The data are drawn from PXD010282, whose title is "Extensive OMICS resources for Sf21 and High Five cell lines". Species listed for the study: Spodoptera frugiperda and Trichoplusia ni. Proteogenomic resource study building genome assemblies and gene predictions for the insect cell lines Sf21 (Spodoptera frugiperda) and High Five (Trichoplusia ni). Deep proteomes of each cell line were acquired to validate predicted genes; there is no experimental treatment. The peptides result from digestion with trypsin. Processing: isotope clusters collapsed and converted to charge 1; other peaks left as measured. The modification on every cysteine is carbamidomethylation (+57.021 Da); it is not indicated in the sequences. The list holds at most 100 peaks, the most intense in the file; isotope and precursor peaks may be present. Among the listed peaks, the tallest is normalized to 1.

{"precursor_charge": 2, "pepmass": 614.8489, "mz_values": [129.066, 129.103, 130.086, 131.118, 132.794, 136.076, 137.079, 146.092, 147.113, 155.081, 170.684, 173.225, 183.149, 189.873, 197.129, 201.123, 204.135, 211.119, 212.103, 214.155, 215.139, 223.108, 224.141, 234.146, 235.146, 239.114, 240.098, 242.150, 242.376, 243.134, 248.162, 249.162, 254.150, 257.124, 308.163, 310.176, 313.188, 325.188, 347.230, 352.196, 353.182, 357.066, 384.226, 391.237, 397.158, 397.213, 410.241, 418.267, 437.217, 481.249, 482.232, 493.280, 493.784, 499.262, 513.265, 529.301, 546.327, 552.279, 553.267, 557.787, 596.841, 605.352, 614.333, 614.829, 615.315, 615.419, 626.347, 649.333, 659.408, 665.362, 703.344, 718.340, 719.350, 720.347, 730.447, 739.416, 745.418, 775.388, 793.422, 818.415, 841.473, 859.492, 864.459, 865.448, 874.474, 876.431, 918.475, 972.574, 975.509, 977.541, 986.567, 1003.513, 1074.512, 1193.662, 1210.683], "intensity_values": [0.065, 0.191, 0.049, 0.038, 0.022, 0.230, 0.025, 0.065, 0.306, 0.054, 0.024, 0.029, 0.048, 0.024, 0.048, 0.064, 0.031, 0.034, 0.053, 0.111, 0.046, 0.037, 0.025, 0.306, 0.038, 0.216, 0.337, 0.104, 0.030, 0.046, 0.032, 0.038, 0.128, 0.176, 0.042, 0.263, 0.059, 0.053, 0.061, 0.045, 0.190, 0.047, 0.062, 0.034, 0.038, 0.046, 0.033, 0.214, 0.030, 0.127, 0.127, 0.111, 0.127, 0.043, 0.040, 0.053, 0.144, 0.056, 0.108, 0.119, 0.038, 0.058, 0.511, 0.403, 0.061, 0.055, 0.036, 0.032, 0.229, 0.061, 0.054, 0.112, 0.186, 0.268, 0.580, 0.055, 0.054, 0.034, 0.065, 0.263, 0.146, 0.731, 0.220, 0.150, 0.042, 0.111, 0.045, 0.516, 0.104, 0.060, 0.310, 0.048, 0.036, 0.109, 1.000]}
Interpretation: QQIEALQAISK (confidence 0.99)
Modified residues: none | Formula: C53H93N15O18 | Calculated mass: 1227.6823 Da | Intensity explained: 47% | Bond coverage: 9 of 10 | Residues whose order the peaks leave open: none
Matched peaks:
147.113: y1
234.146: y2
347.230: y3
418.267: y4
546.327: y5
659.408: y6
730.447: y7
859.492: y8
972.574: y9
257.124: b2
129.103: y1-H2O
130.086: y1-NH3
529.301: y5-NH3
841.473: y8-H2O
239.114: b2-H2O
240.098: b2-NH3
352.196: b3-H2O
353.182: b3-NH3
552.279: b5-H2O
553.267: b5-NH3
665.362: b6-H2O
793.422: b7-H2O
864.459: b8-H2O
865.448: b8-NH3
977.541: b9-H2O
201.123: IS internal
214.155: QI-CO internal
215.139: IE-CO internal
242.150: QI internal
243.134: IE internal
313.188: ALQ internal
384.226: ALQA internal
235.146: y2+i